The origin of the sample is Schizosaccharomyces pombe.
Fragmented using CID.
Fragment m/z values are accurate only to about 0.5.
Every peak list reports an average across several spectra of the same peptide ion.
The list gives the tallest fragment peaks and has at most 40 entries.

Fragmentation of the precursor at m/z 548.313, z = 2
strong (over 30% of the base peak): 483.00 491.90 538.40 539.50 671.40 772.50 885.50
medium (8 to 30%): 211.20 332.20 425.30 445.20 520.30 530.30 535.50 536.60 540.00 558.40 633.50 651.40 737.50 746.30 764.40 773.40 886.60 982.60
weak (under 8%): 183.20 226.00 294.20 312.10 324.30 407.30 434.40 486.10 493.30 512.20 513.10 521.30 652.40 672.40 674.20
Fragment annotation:
- y3, 425.30
- y4, 538.40
- y5, 651.40
- y7, 885.50
- y8, 982.60
- y8++, 491.90
- b2, 211.20
- b4, 445.20
- b5, 558.40
- b6, 671.40
- y3-H2O, 407.30
- y4-H2O, 520.30
- y5-H2O, 633.50
- y7-H2O++, 434.40
- y8-H2O++, 483.00
- a2, 183.20
- precursor-H2O++, 539.50
- y5 iso1, 652.40
- b6 iso1, 672.40
- y7 iso1, 886.60
Candidates:
- LPFSILYSR, 0.99
Formula: C53H82N12O13
Intensity explained: 69%
From protein: 1,3-beta-glucan synthase component bgs4 (bgs4, O74475)
Residues: 1498-1506
Stretches of unproven order: F3-S4, Y7-R9